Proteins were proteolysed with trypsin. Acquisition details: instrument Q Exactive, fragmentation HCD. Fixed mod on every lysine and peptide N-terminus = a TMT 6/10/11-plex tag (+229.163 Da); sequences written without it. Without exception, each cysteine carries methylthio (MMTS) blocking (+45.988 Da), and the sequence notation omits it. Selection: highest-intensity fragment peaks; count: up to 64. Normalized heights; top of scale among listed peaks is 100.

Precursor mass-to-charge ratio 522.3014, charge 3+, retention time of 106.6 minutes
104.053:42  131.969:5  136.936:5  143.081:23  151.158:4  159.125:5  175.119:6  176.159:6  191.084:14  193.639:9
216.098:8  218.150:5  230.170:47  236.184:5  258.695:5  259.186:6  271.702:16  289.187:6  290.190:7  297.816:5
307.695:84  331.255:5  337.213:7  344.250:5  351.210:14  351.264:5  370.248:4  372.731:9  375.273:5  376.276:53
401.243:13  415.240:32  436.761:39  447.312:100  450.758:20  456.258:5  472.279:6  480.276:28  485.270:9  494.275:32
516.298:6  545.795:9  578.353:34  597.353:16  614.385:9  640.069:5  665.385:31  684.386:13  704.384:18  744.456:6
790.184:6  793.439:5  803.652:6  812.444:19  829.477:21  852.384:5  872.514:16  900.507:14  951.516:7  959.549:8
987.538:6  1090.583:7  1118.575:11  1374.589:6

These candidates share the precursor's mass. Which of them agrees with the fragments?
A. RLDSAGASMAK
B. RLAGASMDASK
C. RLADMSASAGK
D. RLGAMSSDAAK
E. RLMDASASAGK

A, RLDSAGASMAK. The counts of b and y ions that match are 17 for A, 2 for B, 2 for C, 4 for D and 2 for E.

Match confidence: 0.99
Matched peaks: 104.053 = imm(M), 193.639 = b1^2+, 216.098 = int(SAG), 230.170 = whole tag, 307.695 = b3^2+, 351.210 = b4^2+, 376.276 = y1, 415.240 = b6^2+, 447.312 = y2, 450.758 = b7^2+, 485.270 = b8-H2O^2+, 494.275 = b8^2+, 516.298 = prec-H2O^3+, 578.353 = y3, 597.353 = b3-NH3, 614.385 = b3, 665.385 = y4, 684.386 = b4-NH3, 793.439 = y6, 812.444 = b6-NH3, 829.477 = b6, 872.514 = a7, 900.507 = b7, 951.516 = y8, 959.549 = a8, 987.538 = b8, 1090.583 = a9, 1118.575 = b9